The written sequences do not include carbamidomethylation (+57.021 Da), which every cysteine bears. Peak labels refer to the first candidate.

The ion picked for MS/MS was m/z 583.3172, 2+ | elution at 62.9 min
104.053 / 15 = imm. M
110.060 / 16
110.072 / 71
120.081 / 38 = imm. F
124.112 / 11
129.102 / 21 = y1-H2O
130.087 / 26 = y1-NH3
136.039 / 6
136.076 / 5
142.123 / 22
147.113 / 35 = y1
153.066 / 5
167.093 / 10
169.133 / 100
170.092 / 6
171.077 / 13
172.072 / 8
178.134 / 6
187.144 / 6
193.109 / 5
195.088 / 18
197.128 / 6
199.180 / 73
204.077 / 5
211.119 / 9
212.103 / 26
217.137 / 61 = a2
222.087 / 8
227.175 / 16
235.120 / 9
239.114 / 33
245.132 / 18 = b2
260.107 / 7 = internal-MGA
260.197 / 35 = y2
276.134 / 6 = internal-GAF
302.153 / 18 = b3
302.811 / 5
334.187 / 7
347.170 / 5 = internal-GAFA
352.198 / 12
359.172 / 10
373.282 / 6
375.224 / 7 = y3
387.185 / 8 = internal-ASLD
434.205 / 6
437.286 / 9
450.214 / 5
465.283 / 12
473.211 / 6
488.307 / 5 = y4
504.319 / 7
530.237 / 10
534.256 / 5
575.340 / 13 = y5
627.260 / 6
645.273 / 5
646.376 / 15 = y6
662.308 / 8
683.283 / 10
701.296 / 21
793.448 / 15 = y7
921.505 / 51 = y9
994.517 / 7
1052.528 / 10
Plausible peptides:
- LMGAFASLDLK: confident
Intensity explained: 38%
Observed mass: 1164.620 Da
Order not fixed by the main ion series: L1-M2

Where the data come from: Species in the dataset: Mus musculus and Rattus norvegicus. Enzyme used for proteolysis: trypsin.